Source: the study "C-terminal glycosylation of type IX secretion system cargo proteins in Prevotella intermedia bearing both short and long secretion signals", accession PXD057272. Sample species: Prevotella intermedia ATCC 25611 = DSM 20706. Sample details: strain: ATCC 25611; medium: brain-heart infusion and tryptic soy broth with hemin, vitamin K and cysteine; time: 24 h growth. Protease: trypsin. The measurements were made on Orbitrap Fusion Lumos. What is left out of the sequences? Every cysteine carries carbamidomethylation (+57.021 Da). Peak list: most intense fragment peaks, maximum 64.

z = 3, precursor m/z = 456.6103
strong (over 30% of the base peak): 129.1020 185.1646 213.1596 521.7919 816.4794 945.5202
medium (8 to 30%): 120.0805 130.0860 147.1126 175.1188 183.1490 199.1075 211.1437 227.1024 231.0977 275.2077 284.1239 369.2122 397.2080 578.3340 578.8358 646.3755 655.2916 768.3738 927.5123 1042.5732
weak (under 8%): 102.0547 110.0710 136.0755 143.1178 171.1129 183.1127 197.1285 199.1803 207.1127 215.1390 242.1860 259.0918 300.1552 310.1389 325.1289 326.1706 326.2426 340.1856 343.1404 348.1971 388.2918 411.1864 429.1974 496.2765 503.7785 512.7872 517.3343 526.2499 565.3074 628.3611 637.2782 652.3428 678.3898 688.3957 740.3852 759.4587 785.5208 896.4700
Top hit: IVLPEGLEEIKK, 99%
PTMs: none; Chemical formula: C63H110N14O19; Matched intensity: 83%; Protein match: Uncharacterized protein (CUB97_08005, A0A2D3M5J7); Position in protein: 217-228; Taxon: Prevotella intermedia; Termini: one end was not made by the enzyme; Stretches of unproven order: I1-V2
Marked peaks:
imm E 102.0547
y1-H2O 129.1020
y1-NH3 130.0860
internal GL-CO 143.1178
y1 147.1126
internal GL 171.1129
internal LP-CO 183.1490
a2 185.1646
internal PE-CO 199.1075
internal LP 211.1437
b2 213.1596
internal PE 227.1024
internal EE-CO 231.0977
internal IK 242.1860
internal EE 259.0918
y2 275.2077
internal PEG 284.1239
internal EGL 300.1552
b3 326.2426
internal LPE 340.1856
y9 3+ 348.1971
y3 388.2918
internal LPEG 397.2080
internal EGLE 429.1974
y9-H2O 2+ 512.7872
y4 517.3343
y9 2+ 521.7919
internal PEGLE 526.2499
y10 2+ 578.3340
y10 2+ isotope 578.8358
y5-H2O 628.3611
y5 646.3755
internal PEGLEE 655.2916
y6 759.4587
y7 816.4794
y8-H2O 927.5123
y8 945.5202
y9 1042.5732